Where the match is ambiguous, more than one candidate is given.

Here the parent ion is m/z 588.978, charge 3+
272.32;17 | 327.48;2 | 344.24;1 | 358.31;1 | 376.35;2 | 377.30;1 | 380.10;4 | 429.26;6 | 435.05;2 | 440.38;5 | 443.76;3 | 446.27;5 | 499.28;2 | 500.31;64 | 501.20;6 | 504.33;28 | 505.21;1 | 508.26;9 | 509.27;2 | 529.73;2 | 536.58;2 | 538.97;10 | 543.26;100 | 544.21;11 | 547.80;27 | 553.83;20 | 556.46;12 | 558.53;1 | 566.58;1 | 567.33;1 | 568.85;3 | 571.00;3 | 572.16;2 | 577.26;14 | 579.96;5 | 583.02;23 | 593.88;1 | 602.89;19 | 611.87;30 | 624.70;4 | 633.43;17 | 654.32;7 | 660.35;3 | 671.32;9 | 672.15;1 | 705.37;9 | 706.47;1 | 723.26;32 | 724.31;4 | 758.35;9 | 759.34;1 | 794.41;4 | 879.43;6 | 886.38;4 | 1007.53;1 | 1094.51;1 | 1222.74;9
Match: [+229.1629]-QAAPGPQQSQPPSSR
Est. probability: 0.99
Modified residues: a TMT 6/10/11-plex tag on the N-terminus
Molecular formula: C71[13C]4H122N23[15N]O25
Intensity explained: 75%
Cleavages seen: 8 of 14
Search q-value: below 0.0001
Source protein: Protein bassoon (Bsn, O88737)
Residues: 3760-3774
Neutral mass: 1763.912 Da
Labelled peaks: 272.32 -> y5 2+ | 429.26 -> b2 | 440.38 -> b7 2+ | 443.76 -> y8 2+ | 446.27 -> y4 | 500.31 -> b3 | 501.20 -> b3 isotope | 504.33 -> b8 2+ | 538.97 -> b9-H2O 2+ | 543.26 -> y5 | 544.21 -> y5 isotope | 547.80 -> b9 2+ | 556.46 -> y10 2+ | 583.02 -> prec-H2O 3+ | 602.89 -> b10-H2O 2+ | 611.87 -> b10 2+ | 633.43 -> y12 2+ | 671.32 -> y6 | 672.15 -> y6 isotope | 758.35 -> y7 | 759.34 -> y7 isotope | 879.43 -> b7 | 886.38 -> y8 | 1007.53 -> b8 | 1094.51 -> b9 | 1222.74 -> b10

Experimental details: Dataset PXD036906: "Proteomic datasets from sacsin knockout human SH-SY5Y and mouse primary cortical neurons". The sample was prepared from Mus musculus. Digested with trypsin. Ion dissociation was performed by CID. Fragment masses are of low resolution, good to about 0.5 m/z.